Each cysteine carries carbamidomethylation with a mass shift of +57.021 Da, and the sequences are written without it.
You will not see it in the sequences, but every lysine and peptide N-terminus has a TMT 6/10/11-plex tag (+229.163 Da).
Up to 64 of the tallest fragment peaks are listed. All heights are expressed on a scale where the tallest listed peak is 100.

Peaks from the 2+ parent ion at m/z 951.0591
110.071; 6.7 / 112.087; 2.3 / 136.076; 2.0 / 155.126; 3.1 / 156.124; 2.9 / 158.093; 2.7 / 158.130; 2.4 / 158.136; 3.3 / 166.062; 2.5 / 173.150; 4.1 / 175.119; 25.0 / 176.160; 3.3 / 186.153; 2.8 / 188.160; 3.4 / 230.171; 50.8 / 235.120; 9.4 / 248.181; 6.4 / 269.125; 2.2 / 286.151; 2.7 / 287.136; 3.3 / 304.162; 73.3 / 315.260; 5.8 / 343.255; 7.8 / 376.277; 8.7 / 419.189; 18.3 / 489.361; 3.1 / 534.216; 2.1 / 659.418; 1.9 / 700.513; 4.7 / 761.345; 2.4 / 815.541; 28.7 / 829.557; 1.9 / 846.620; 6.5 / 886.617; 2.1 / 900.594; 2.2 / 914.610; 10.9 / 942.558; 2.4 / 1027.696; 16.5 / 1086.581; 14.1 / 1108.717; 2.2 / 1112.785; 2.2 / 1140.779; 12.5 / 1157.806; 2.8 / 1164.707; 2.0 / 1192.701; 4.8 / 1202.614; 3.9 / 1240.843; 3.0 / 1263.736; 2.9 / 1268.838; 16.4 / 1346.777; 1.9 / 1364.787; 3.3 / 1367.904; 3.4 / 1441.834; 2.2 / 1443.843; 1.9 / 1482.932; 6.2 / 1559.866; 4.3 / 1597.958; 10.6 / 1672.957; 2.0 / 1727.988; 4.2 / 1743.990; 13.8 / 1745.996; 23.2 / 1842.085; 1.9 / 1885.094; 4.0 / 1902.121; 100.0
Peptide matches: {"LKDVLLQVDDER": 0.99}
Modifications: only the fixed ones
Formula: C78[13C]8H147N19[15N]2O26
Calculated mass: 1900.1035 Da
Intensity explained: 56%
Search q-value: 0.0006
Measured neutral mass: 1900.104 Da
Residues whose order the peaks leave open: none
Fragment assignments:
* 175.12 = y1
* 304.16 = y2
* 419.19 = y3
* 534.22 = y4
* 761.35 = y6
* 1086.58 = y9
* 343.26 = b1
* 700.51 = b2
* 815.54 = b3
* 914.61 = b4
* 1027.70 = b5
* 1140.78 = b6
* 1268.84 = b7
* 1367.90 = b8
* 1482.93 = b9
* 1597.96 = b10
* 158.09 = y1-NH3
* 286.15 = y2-H2O
* 287.14 = y2-NH3
* 315.26 = a1
* 886.62 = a4
* 1112.79 = a6
* 1240.84 = a7
* 112.09 = imm. R-NH3
* 230.17 = cleaved tag

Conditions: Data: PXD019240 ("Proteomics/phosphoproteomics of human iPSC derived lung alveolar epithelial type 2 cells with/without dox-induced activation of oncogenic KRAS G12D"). Sample organism: Homo sapiens. Sample conditions: strain: iPSC line with NKX2-1 GFP and SFTPC tdTomato reporters; material: iPSC-derived alveolar epithelial type 2 cells; genotype: doxycycline-inducible KRAS G12D in AAVS1; extract: whole proteome; tmt mix: doxycycline vs vehicle. Protease: trypsin. Instrument = Q Exactive HF-X. These are deconvoluted peaks, so an ion of higher charge, the precursor included, can appear at its 1+ m/z.